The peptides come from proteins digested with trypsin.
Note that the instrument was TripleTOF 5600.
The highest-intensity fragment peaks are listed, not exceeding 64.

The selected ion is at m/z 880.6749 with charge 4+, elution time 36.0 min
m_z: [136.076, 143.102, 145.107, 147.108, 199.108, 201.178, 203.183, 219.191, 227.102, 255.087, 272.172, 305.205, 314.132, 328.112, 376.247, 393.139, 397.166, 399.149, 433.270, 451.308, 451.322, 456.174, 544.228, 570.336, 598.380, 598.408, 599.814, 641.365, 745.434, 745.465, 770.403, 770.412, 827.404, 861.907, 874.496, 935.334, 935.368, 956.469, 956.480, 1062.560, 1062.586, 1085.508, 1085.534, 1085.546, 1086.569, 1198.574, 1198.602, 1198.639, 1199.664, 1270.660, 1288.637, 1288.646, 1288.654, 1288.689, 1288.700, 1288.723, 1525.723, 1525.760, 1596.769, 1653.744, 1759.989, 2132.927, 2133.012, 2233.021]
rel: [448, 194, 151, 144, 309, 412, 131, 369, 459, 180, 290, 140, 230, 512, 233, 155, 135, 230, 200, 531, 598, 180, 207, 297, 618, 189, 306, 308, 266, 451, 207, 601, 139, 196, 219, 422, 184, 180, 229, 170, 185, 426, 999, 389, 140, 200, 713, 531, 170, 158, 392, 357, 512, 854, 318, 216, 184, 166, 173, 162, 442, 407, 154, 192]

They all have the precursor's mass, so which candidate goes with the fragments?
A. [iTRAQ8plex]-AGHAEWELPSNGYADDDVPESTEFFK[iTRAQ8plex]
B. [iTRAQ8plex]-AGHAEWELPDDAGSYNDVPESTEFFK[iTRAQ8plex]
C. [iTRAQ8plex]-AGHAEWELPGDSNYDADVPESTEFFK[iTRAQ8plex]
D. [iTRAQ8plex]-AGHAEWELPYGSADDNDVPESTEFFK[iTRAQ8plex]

B; [iTRAQ8plex]-AGHAEWELPDDAGSYNDVPESTEFFK[iTRAQ8plex].

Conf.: 0.99
Fragment assignments: Y immonium at 136.076; PE-CO internal at 199.108; PE internal at 227.102; PES internal at 314.132; PDD internal at 328.112; b1 at 376.247; YND internal at 393.139; PDDA internal at 399.149; b2 at 433.270; y1 at 451.322; PDDAG internal at 456.174; PESTE internal at 544.228; b3 at 570.336; y2 at 598.380; b8++ at 599.814; b4 at 641.365; y3 at 745.465; b5 at 770.412; b13++ at 827.404; b14-H2O++ at 861.907; y4 at 874.496; b6 at 956.480; y6 at 1062.586; b7 at 1085.534; b8 at 1198.602; y8-H2O at 1270.660; y8 at 1288.689; b11 at 1525.723; b12 at 1596.769; b17 at 2132.927